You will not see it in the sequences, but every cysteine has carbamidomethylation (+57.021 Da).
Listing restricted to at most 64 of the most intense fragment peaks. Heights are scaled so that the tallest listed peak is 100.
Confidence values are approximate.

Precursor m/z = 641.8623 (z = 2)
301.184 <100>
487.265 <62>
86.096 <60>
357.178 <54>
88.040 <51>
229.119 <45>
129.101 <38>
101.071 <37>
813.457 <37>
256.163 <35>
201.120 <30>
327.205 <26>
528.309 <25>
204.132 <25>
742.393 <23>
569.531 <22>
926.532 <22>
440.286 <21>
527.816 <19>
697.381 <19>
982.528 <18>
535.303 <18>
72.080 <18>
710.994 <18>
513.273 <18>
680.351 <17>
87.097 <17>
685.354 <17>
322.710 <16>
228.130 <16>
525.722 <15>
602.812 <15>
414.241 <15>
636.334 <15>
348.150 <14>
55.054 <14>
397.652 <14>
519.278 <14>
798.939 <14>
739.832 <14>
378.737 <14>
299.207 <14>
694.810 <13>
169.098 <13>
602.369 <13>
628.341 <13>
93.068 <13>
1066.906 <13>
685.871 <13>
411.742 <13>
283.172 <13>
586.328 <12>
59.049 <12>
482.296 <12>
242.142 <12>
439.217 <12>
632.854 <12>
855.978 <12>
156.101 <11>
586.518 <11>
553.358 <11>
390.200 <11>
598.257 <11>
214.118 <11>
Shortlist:
1) DLQINLVWPGK - 99%
Matched intensity: 53% | Bonds covered: 7 of 10 | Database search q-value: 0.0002 | From protein: 5'-methylthioadenosine/S-adenosylhomocysteine nucleosidase 2 (L484_003229, W9R224) | Residues: 70-80 | Order not shown by the fragments: D1-L2, N5-L6, G10-K11
Labelled peaks: 72.080 imm(V); 86.096 imm(L/I); 88.040 a1; 101.071 imm(Q); 129.101 y1-H2O; 201.120 a2; 204.132 y2; 228.130 int IN; 229.119 b2; 283.172 y3-H2O; 301.184 y3; 357.178 b3; 440.286 int INLV; 487.265 y4; 519.278 y9-NH3^2; 586.328 y5; 632.854 p-H2O^2; 680.351 b6-NH3; 697.381 b6; 813.457 y7; 926.532 y8; 982.528 b8

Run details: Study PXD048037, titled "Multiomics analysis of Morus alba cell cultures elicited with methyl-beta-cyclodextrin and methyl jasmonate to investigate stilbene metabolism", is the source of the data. Taxonomy: Morus alba. Sample details: material: suspension culture cells; extract: total protein, phenol extraction, tryptic digest; treatment: control (unelicited); time: 24 h. Enzyme used for proteolysis: trypsin. The instrument in this experiment was 6550 iFunnel Q-TOF LC/MS; ions were fragmented by CID.